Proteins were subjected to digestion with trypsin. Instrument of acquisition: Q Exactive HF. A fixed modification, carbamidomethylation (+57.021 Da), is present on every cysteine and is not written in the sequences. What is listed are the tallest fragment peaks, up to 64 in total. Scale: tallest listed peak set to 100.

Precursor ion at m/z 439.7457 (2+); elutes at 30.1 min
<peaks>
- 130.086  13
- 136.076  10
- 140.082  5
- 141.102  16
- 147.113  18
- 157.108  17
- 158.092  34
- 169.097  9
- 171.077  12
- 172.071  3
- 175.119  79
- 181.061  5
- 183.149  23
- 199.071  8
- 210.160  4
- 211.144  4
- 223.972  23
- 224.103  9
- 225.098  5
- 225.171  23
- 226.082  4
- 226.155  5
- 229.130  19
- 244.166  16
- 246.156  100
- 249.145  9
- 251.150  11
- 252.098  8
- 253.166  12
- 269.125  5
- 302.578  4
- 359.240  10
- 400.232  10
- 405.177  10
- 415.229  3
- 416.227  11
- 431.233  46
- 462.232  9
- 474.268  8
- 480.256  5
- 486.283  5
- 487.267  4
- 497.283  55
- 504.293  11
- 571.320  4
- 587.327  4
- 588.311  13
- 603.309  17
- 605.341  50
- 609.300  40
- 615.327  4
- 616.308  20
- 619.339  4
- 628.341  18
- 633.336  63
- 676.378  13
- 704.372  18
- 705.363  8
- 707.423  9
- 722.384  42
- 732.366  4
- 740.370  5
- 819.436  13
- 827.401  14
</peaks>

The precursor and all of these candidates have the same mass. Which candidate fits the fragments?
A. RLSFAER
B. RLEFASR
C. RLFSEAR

C
b and y ions matched to peaks: 5 for A, 5 for B and 8 for C.

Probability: 99%
Assignments: y2 at 246.156, y1 at 175.119, b5 at 633.336, a5 at 605.341, parent-NH3^2 at 431.233, y6 at 722.384, y5 at 609.300, y1-NH3 at 158.092, b5-NH3 at 616.308, y2-NH3 at 229.130, b6 at 704.372, y1-H2O at 157.108, a6 at 676.378, b2-NH3 at 253.166, b4 at 504.293, b3-NH3 at 400.232, y4 at 462.232, y6-NH3 at 705.363, b4-H2O at 486.283, b5-H2O at 615.327, b4-NH3 at 487.267